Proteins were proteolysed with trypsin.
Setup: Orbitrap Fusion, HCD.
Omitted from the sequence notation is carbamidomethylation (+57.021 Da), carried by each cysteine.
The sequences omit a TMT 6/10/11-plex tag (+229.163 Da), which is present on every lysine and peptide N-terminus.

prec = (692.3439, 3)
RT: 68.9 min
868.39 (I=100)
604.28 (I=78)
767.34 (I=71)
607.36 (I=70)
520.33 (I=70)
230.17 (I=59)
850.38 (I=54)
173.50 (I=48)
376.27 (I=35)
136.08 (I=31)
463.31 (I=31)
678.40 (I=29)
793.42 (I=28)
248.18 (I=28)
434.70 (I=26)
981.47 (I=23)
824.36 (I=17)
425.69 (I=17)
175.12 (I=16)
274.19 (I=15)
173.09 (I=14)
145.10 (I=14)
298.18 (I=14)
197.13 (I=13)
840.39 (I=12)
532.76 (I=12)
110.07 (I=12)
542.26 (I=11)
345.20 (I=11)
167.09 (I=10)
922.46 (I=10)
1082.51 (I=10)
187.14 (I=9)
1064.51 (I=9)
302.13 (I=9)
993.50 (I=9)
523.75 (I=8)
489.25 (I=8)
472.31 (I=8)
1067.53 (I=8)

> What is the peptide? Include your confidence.
* DSGDYTITAEN(+0.98)ASGSK (near certain)

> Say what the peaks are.
Imm-Y = 136.08 | int(TA-CO) = 145.10 | int(TA) = 173.09 | whole tag = 230.17 | int(TAE) = 302.13 | b1 = 345.20 | y1 = 376.27 | y2 = 463.31 | b3 = 489.25 | y3 = 520.33 | b4 = 604.28 | y4 = 607.36 | y5 = 678.40 | b5 = 767.34 | y6 = 793.42 | a6 = 840.39 | b6-H2O = 850.38 | b6 = 868.39 | y7 = 922.46 | b7 = 981.47 | y8 = 993.50 | b8-H2O = 1064.51 | b8 = 1082.51

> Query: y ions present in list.
y1, y2, y3, y4, y5, y6, y7 and y8.